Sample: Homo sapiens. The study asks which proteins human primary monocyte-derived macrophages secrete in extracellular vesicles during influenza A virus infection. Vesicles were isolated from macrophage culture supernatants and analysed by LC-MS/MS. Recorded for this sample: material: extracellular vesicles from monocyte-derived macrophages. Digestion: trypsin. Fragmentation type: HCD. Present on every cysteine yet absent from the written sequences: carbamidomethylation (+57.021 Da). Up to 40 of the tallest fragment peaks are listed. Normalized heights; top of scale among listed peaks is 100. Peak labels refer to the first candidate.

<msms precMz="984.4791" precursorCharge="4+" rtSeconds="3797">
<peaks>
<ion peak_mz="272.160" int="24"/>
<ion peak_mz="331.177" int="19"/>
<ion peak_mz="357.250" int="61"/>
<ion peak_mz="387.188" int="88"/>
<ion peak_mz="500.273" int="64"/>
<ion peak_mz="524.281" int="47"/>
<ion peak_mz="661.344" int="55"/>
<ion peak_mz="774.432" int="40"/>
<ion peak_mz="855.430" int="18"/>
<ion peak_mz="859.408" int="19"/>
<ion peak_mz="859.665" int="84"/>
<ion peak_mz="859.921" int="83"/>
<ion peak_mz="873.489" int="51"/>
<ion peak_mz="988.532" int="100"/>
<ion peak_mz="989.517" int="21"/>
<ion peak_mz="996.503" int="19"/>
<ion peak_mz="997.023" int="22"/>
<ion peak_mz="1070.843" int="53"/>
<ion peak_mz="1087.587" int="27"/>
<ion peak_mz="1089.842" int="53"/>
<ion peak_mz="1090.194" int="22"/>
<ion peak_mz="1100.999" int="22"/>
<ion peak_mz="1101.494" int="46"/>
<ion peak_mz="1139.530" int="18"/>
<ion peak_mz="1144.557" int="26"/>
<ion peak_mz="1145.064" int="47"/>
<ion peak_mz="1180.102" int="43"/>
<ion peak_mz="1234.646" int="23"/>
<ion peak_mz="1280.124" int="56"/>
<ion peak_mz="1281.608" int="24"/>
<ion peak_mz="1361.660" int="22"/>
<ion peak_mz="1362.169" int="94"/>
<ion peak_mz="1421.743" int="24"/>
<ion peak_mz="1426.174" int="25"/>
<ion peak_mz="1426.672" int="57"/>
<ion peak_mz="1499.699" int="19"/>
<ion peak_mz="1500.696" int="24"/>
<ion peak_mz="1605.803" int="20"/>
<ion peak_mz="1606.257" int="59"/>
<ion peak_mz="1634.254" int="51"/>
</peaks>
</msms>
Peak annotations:
272.160: b3+
331.177: y5++
387.188: internal TGLD
500.273: b5+
524.281: y4+
661.344: y5+
774.432: y6+
873.489: y7+
988.532: y8+
1087.587: y9+
1144.557: y20++
1145.064: y20++ M+1
1180.102: y21++
1234.646: y10+
1280.124: y23++
1361.660: y24++
1362.169: y24++ M+1
1426.174: y25++
1426.672: y25++ M+1
1499.699: y26++
Putative peptide: ITGLDPAGPNFEYAEAPSRLSPDDADFVDVLHTFTR isolated at M+1, probability 65%; ITGLDPAGPN(+0.98)FEYAEAPSRLSPDDADFVDVLHTFTR, probability 25%